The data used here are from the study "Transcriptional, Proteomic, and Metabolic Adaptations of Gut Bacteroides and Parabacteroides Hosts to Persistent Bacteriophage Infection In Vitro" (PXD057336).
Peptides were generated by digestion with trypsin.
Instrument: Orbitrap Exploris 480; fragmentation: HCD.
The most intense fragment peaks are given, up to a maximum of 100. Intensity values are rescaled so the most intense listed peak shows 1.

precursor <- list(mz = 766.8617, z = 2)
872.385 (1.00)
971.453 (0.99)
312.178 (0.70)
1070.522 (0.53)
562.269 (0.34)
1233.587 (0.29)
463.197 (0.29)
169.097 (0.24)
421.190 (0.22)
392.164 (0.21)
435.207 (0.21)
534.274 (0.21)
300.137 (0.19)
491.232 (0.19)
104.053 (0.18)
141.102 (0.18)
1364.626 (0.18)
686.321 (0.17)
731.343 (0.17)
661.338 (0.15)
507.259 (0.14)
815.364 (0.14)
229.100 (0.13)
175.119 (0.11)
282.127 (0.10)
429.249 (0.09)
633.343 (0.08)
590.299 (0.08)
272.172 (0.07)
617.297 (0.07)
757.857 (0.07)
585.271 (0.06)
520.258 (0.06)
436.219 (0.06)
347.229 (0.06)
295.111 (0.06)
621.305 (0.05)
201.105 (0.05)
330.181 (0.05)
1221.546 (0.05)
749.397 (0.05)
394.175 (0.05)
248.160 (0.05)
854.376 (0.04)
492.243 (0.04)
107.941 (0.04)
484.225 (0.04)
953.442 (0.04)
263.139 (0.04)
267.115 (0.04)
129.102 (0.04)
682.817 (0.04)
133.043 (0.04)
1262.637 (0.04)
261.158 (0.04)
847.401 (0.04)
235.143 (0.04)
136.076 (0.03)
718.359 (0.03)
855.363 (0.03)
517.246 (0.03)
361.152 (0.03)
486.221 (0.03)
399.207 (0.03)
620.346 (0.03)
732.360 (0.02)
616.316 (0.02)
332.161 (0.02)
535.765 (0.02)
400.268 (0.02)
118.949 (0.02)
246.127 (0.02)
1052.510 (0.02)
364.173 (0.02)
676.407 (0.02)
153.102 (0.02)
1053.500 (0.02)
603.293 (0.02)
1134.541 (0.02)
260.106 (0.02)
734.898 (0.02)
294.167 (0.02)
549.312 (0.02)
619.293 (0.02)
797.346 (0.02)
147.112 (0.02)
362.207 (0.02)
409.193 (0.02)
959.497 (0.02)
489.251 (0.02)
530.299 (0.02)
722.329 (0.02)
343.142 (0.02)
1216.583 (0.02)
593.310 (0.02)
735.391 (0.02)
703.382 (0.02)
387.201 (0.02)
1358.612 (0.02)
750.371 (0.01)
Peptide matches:
#1 APMYVVGETTGDHR 99%
Mods: none
Precursor error: -0.1 ppm
Matched intensity: 82%
Cleavages seen: 12 of 13
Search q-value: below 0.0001
Precursor neutral mass: 1531.709 Da
Order not fixed by the main ion series: G11-D12
Peak labels:
y8 872.385
y9 971.453
y2 312.178
y10 1070.522
b5 562.269
y11 1233.587
b4 463.197
b2 169.097
internal PMY 392.164
a4 435.207
a5 534.274
b3 300.137
internal PMYV 491.232
imm M 104.053
a2 141.102
y12 1364.626
y6 686.321
y13^2 731.343
b6 661.338
y7 815.364
internal PM 229.100
y1 175.119
b3-18 282.127
a6 633.343
internal PMYVV 590.299
y11^2 617.297
p-18^2 757.857
y5 585.271
internal MY 295.111
internal PM-28 201.105
b12 1221.546
y8-18 854.376
y4 484.225
y9-18 953.442
internal YV 263.139
internal MY-28 267.115
y12^2 682.817
b8 847.401
internal YV-28 235.143
imm Y 136.076
b7 718.359
y8-17 855.363
y10^2 535.765
y10-18 1052.510
y10-17 1053.500
y2-18 294.167
y7-18 797.346
internal YVV 362.207
y3-18 409.193
b13 1358.612